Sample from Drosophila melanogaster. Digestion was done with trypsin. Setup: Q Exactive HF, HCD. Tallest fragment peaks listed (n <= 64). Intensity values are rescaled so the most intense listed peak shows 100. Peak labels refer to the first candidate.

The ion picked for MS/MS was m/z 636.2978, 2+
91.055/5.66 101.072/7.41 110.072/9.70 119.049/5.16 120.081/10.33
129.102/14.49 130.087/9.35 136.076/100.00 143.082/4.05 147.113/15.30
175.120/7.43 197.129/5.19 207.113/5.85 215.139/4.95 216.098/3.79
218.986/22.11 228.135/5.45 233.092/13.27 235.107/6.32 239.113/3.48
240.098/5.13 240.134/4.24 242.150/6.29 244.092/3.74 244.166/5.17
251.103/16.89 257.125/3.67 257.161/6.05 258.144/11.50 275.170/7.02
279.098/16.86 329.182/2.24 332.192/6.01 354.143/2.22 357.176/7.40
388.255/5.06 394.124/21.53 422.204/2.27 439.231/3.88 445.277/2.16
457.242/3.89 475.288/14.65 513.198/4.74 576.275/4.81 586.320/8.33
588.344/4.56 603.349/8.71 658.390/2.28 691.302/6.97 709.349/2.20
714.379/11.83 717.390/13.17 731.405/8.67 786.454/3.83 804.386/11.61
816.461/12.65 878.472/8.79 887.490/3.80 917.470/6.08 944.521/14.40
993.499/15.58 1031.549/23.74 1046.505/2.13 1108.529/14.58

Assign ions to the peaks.
immonium Q	101.072
immonium F	120.081
y1-18	129.102
y1-17	130.087
immonium Y	136.076
y1	147.113
internal-QS	216.098
a2	251.103
internal-QQ	257.125
y2-18	257.161
y2-17	258.144
y2	275.170
b2	279.098
y3	388.255
b3	394.124
y4	475.288
y5-17	586.320
y5	603.349
y6-17	714.379
y6	731.405
y7	878.472
y8	993.499
y9	1108.529

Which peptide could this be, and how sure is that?
YDDFQQSLQK [99%]
Probable co-eluting peptide: AAVSGAVEQATLR (2+, m/z 636.85): b2 143.082, y1 175.120, b3 242.150, b4 329.182, b6 457.242, y5 588.344, y6 717.390, y7 816.461, y8 887.490, y9 944.521, y10 1031.549